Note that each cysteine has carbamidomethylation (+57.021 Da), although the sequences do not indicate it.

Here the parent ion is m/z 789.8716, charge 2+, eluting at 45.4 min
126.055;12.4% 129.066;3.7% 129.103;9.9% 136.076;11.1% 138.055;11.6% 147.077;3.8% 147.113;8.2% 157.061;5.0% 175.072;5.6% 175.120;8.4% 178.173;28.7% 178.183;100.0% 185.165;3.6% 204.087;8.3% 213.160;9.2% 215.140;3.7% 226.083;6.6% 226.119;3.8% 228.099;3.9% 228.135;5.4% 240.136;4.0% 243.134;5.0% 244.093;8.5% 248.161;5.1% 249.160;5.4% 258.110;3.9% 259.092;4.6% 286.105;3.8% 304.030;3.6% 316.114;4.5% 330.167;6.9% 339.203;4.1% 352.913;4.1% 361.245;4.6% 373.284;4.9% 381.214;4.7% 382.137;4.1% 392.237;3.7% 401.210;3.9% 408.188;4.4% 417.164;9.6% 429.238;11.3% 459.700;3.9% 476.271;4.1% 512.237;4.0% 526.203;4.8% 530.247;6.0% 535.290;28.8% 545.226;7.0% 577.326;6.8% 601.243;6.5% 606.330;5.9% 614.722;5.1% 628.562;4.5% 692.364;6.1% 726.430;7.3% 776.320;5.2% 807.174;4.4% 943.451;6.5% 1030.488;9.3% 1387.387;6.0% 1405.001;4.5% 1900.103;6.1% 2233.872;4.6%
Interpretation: SSSSSLSSSYAPGYAK
Posterior probability: 90%
Formula: C67H103N17O27
Species: Mus musculus
Observed mass: 1577.729 Da
Ion assignments: 147.113 = y1, 381.214 = y3, 535.290 = y5, 606.330 = y6, 943.451 = y9, 1030.488 = y10, 175.072 = b2, 129.103 = y1-H2O, 157.061 = b2-H2O, 244.093 = b3-H2O, 147.077 = a2, 136.076 = immonium Y

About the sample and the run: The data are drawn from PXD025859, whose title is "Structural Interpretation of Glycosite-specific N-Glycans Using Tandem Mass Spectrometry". Sample conditions: organism: Mus musculus; material: brain; treatment: fucosidase. Digest: trypsin. MS/MS on Orbitrap Fusion Lumos, fragmentation by HCD.